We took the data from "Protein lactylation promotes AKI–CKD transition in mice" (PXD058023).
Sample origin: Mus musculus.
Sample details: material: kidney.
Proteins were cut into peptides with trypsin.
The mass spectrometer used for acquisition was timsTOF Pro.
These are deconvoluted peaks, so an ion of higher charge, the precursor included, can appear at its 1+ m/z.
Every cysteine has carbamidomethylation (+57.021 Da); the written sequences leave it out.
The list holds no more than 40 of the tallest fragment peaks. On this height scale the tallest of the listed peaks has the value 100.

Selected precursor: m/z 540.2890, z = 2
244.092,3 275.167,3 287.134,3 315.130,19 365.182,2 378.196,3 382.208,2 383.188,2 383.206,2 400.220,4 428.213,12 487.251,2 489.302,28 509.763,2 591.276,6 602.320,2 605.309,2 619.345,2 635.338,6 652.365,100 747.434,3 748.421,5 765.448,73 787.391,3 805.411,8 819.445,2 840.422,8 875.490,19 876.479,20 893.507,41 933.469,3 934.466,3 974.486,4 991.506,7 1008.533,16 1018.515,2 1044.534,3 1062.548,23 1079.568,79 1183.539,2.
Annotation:
275.167: y2 +QK
489.302: y3 +K[hydroxyisobutyryl]
652.365: y4 +Y
765.448: y5 +L
893.507: y6 +Q
1008.533: y7 +D
315.130: b3 +ADQ
428.213: b4 +L
591.276: b5 +Y
805.411: b6 +K[hydroxyisobutyryl]
933.469: b7 +Q
635.338: y4-NH3
748.421: y5-NH3
876.479: y6-NH3
991.506: y7-NH3
787.391: b6-H2O
287.134: a3
400.220: a4
1079.568: prec
244.092: DQ internal
619.345: QLYK[hydroxyisobutyryl] internal
934.466: b7+i
Best match: ADQLYK[hydroxyisobutyryl]QK [90%]
Bonds covered: 7 of 7; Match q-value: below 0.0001; Precursor neutral mass: 1078.563 Da